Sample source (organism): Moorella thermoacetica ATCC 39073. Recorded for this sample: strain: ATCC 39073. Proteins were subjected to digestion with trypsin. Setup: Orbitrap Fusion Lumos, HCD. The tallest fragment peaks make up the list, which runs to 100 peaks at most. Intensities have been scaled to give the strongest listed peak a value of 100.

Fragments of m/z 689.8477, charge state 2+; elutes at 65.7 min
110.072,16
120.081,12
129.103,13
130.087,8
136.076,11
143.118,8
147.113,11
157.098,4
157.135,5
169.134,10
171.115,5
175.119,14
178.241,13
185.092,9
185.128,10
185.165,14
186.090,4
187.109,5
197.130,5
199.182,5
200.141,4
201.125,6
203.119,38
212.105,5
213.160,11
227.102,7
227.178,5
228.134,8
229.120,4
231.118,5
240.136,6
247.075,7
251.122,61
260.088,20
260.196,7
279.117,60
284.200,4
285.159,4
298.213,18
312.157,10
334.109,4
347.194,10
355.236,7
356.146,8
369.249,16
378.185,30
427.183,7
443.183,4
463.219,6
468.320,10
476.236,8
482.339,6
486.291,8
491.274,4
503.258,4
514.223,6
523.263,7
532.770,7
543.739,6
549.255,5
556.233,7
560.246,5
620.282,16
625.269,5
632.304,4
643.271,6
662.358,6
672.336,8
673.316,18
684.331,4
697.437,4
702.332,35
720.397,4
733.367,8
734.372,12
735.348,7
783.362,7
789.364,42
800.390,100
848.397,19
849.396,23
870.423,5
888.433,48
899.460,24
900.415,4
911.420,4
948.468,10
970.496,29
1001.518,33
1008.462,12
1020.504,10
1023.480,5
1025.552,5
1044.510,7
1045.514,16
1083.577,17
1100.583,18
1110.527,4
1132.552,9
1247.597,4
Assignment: FMVIVSPEEAEK 99%
Modifications: none
Elemental formula: C62H99N13O20S
Calculated mass: 1377.6850 Da
Precursor error: -3.0 ppm
Intensity explained: 33%
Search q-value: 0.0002
Precursor neutral mass: 1377.681 Da
Residues the ladder does not order: F1-M2, P7-E8, A10-E11
Fragment assignments: 120.081: Imm-F, 129.103: y1-H2O, 130.087: y1-NH3, 147.113: y1, 251.122: a2, 279.117: b2, 347.194: y3, 356.146: int PEE, 378.185: b3, 427.183: int PEEA, 476.236: y4, 491.274: b4, 702.332: y6, 789.364: y7, 870.423: y8-H2O, 888.433: y8, 1001.518: y9, 1100.583: y10